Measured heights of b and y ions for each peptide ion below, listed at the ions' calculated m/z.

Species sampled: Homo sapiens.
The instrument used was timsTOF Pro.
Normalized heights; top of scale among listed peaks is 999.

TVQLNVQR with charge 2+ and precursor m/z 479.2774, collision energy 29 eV
303.1775 390 y2
329.1819 329 b3
402.2459 999 y3
442.2660 422 b4
516.2889 731 y4
629.3729 564 y5
757.4315 723 y6
856.4999 215 y7

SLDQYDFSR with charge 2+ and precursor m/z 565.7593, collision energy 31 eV
262.1510 640 y2
316.1503 584 b3
409.2194 394 y3
524.2463 767 y4
687.3097 703 y5
815.3682 422 y6
930.3952 999 y7

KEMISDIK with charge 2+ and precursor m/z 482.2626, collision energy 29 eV
258.1448 491 b2
575.3399 279 y5
589.3014 999 b5
706.3804 925 y6
817.4124 393 b7
835.4230 631 y7

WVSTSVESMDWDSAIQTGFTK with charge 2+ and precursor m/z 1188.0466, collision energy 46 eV
248.1605 999 y2
286.1550 648 b2
395.2289 850 y3
553.2980 596 y5
660.3351 876 b6
681.3566 464 y6
789.3777 596 b7
794.4407 219 y7
865.4778 815 y8
1007.4503 508 b9
1067.5367 526 y10

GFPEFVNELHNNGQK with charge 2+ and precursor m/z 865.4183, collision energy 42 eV
431.1925 660 b4
446.2358 669 y4
560.2787 375 y5
578.2609 999 b5
697.3376 705 y6
810.4217 669 y7
920.4149 277 b8
939.4643 812 y8
1033.4989 500 b9
1053.5072 919 y9
1152.5756 589 y10
1170.5579 544 b10
1299.6440 357 y11
1428.6866 767 y12

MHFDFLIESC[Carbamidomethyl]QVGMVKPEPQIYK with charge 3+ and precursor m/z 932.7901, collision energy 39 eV
416.1751 739 b3
517.2442 983 b8(2+)
531.2020 637 b4
678.2704 795 b5
758.9133 677 y13(2+)
791.3545 480 b6
874.4669 598 y7
1002.5619 732 y8
1101.6302 614 y9
1232.6708 999 y10
1264.6318 834 y21(2+)
1408.6024 362 b11

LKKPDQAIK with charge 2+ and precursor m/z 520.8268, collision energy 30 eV
459.2926 744 y4
582.3610 178 b5
671.3723 999 y6
710.4196 305 b6
781.4567 490 b7
799.4672 744 y7
894.5407 395 b8
927.5622 337 y8

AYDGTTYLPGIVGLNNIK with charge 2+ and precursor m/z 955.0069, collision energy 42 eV
407.1561 477 b4
488.2827 792 y4
508.2038 729 b5
601.3668 837 y5
609.2515 639 b6
658.3882 702 y6
757.4567 774 y7
772.3148 927 b7
870.5407 504 y8
885.3989 675 b8
927.5622 657 y9
1024.6150 999 y10
1137.6990 369 y11
1300.7623 630 y12
1401.8101 603 y13
1421.7311 405 b14

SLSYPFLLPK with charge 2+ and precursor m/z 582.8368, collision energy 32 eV
244.1656 720 y2
288.1554 257 b3
451.2187 485 b4
470.3337 624 y4
617.4021 896 y5
714.4549 521 y6
808.4240 500 b7
877.5182 470 y7
964.5502 999 y8

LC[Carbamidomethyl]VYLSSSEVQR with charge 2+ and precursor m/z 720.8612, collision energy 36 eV
303.1775 455 y2
373.1904 781 b3
402.2459 534 y3
536.2537 594 b4
618.3206 999 y5
705.3526 702 y6
792.3846 959 y7
905.4687 910 y8
1068.5320 208 y9

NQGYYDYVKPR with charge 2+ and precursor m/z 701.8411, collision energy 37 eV
243.1088 999 b2
400.2667 781 y3
463.1936 521 b4
499.3351 505 y4
662.3984 569 y5
777.4254 276 y6
940.4887 484 y7
1103.5520 930 y8
1160.5735 372 y9

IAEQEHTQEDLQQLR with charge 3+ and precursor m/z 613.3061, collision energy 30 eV
416.2616 466 y3
442.2296 393 b4
544.3202 480 y4
634.3231 686 y10(2+)
657.4042 373 y5
698.8444 859 y11(2+)
762.8737 559 y12(2+)
772.4312 526 y6
809.3788 733 b7
827.3950 593 y13(2+)
862.9136 999 y14(2+)
901.4738 586 y7
1029.5323 506 y8
1130.5801 626 y9